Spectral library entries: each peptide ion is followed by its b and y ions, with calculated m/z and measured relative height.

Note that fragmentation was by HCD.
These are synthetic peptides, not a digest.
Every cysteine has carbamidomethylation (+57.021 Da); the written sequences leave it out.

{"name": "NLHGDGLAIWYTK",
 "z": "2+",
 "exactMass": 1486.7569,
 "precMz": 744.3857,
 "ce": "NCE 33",
 "ions": [[147.113, 260, "y1"], [228.134, 50, "b2"], [248.160, 620, "y2"], [365.193, 360, "b3"], [411.224, 450, "y3"], [422.215, 60, "b4"], [446.238, 10, "b9++"], [537.242, 70, "b5"], [539.277, 30, "b10++"], [594.263, 60, "b6"], [597.303, 480, "y4"], [630.822, 1000, "y11++"], [687.364, 40, "y12++"], [707.347, 140, "b7"], [710.387, 90, "y5"], [778.384, 350, "b8"], [781.424, 100, "y6"], [891.468, 350, "b9"], [894.508, 20, "y7"], [951.530, 100, "y8"], [1066.557, 80, "y9"], [1077.548, 110, "b10"], [1123.578, 390, "y10"], [1240.611, 40, "b11"], [1260.637, 120, "y11"]]}

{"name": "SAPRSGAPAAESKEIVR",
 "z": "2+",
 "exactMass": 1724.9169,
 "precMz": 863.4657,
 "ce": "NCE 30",
 "ions": [[175.119, 1000, "y1"], [274.187, 71, "y2"], [387.271, 554, "y3"], [412.230, 411, "b4"], [499.262, 107, "b5"], [516.314, 107, "y4"], [556.284, 54, "b6"], [627.321, 250, "b7"], [657.854, 71, "y13++"], [670.334, 518, "b14++"], [726.876, 322, "b15++"], [731.441, 589, "y6"], [776.410, 679, "b16++"], [784.431, 589, "y15++"], [795.411, 89, "b9"], [819.950, 89, "y16++"], [860.484, 107, "y7"], [866.448, 107, "b10"], [931.521, 71, "y8"], [995.490, 625, "b11"], [1002.558, 71, "y9"], [1099.611, 607, "y10"], [1170.648, 71, "y11"], [1210.617, 71, "b13"], [1314.701, 411, "y13"], [1339.660, 286, "b14"], [1551.812, 339, "b16"]]}

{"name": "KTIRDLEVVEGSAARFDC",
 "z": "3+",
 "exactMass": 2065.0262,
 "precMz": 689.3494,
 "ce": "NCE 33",
 "ions": [[179.048, 1000, "y1"], [230.150, 10, "b2"], [294.075, 70, "y2"], [307.685, 30, "b5++"], [364.227, 30, "b6++"], [428.748, 420, "b7++"], [441.144, 30, "y3"], [478.282, 610, "b8++"], [499.335, 30, "b4"], [527.816, 130, "b9++"], [592.338, 50, "b10++"], [597.245, 90, "y4"], [614.362, 60, "b5"], [620.848, 20, "b11++"], [668.282, 310, "y5"], [727.446, 50, "b6"], [739.319, 280, "y6"], [813.452, 50, "b15++"], [826.351, 290, "y7"], [856.489, 700, "b7"], [883.373, 990, "y8"], [918.949, 30, "y16++"], [944.500, 50, "b17++"], [955.557, 630, "b8"], [969.473, 70, "y17++"], [1012.415, 810, "y9"], [1054.625, 160, "b9"], [1111.484, 200, "y10"], [1183.668, 40, "b10"], [1210.552, 20, "y11"]]}

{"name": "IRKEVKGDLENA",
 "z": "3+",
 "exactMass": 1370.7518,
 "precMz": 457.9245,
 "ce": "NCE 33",
 "ions": [[204.098, 170, "y2"], [264.169, 20, "b4++"], [270.192, 60, "b2"], [377.750, 130, "b6++"], [398.287, 60, "b3"], [406.261, 70, "b7++"], [463.775, 630, "b8++"], [520.317, 1000, "b9++"], [527.330, 170, "b4"], [584.838, 580, "b10++"], [626.398, 170, "b5"], [641.859, 150, "b11++"], [754.493, 150, "b6"], [811.515, 30, "b7"], [926.542, 90, "b8"], [1039.626, 10, "b9"]]}